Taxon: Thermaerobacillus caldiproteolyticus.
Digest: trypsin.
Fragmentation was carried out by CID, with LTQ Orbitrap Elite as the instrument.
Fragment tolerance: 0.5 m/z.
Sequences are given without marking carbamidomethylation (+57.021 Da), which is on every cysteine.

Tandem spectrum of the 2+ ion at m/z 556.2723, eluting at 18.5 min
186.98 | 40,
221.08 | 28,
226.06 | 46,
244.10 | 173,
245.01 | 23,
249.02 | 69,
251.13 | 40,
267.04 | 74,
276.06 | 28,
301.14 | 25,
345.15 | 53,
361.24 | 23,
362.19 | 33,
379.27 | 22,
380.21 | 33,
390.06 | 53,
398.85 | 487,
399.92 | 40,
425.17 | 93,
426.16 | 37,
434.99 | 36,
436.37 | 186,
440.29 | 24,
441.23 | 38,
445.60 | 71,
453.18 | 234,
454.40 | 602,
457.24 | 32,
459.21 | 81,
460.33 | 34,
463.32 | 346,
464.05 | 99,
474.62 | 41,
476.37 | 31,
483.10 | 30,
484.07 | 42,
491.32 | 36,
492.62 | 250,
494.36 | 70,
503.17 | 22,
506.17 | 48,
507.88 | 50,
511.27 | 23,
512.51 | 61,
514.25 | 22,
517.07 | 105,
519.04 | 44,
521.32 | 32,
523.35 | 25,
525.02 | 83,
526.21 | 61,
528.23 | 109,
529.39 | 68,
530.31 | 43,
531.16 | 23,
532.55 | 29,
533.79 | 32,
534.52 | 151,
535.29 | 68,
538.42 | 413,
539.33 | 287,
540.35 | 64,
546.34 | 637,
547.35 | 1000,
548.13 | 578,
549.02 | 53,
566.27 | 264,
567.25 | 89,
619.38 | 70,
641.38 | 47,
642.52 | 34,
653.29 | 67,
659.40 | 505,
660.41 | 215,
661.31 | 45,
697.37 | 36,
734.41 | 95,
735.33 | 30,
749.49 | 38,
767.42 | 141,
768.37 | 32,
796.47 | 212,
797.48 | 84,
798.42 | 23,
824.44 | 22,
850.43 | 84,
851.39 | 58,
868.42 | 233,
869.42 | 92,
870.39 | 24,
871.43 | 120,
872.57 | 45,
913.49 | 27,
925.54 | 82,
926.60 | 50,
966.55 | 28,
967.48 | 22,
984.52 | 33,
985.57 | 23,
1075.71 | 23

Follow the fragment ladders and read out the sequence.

Precursor m/z 556.2723 at 2+ works out to 1110.530 Da neutral mass.

y-ion series, C-terminus onward, starting at 19.018 (water plus a proton):
y2 244.10: +225.08 = perhaps K/Q + P (order unknown)
y3 345.15: +101.05 = T
y4 459.21: +114.06 = N
y5 546.34: +87.13 = S
y6 659.40: +113.06 = L/I
y7 796.47: +137.07 = H
y8 925.54: +129.07 = E
Spacing between the final y ion and MH+: 186.00 = perhaps W, or A + D, or E + G, or S + V (order unknown)

b ions: N-terminus first, starting mass one proton (1.007):
b? 453.18: +452.17 = residues left unassigned
b? 566.27: +113.09 = L/I
b? 653.29: +87.02 = S
b? 767.42: +114.13 = N
b? 868.42: +101.00 = T
Delta mass, final b ion to full peptide (MH+ minus water): 225.11 = perhaps K/Q + P (order unknown)

Sequence with mass gaps: {186.00}EHLSNT{225.08}. Mass does not tell L from I, so L stands for either.

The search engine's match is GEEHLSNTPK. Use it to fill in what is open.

The gap of 186.00 is GE, calculated 186.064.
The gap of 225.08 is PK, calculated 225.148.
Total: 1110.531 Da calculated, 1110.530 Da from the precursor.

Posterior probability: 99%
Peaks accounted for:
mz,ion
244.10,y_2
345.15,y_3
459.21,y_4
546.34,y_5
659.40,y_6
796.47,y_7
398.85,y_7(2+)
925.54,y_8
463.32,y_8(2+)
453.18,b_4
566.27,b_5
653.29,b_6
767.42,b_7
868.42,b_8
441.23,y_4-H2O
641.38,y_6-H2O
454.40,y_8-H2O(2+)
850.43,b_8-H2O
425.17,a_4
528.23,y_5-H2O or y_9(2+)
547.35,precursor-H2O(2+)
460.33,y_4 iso1
567.25,b_5 iso1
660.41,y_6 iso1
768.37,b_7 iso1
797.48,y_7 iso1
869.42,b_8 iso1
926.60,y_8 iso1